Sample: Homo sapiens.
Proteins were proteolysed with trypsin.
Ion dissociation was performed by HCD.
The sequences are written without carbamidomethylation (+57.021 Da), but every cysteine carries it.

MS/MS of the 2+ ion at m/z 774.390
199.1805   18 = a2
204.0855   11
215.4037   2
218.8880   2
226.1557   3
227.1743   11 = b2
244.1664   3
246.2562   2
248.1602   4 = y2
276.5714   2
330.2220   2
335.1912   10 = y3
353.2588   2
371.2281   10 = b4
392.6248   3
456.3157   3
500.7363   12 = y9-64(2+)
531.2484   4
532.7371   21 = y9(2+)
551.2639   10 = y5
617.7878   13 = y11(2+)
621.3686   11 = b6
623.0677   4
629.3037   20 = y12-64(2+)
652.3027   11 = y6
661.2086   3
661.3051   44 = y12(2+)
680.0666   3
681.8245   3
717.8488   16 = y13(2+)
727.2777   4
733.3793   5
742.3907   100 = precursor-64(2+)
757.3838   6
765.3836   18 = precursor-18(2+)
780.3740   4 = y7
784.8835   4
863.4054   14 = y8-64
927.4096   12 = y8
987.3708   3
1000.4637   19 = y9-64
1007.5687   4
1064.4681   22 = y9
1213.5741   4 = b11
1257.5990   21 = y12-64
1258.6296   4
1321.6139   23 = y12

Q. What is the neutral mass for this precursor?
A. 1546.765 Da = 2 × (m/z − 1.00728).

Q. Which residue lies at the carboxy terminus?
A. Lysine, i.e. K.

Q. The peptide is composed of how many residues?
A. The peptide has 14 residues.

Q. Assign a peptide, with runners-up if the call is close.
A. IISGIHM(ox)QTSESTK (0.99)

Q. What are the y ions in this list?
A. y2, y3, y5, y6, y7, y8, y9, y11, y12 and y13.

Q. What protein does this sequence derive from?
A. Platelet endothelial cell adhesion molecule (PECAM1, P16284), residues 210 to 223.

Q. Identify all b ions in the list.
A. b2, b4, b6 and b11.

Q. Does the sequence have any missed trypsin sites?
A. The peptide contains none.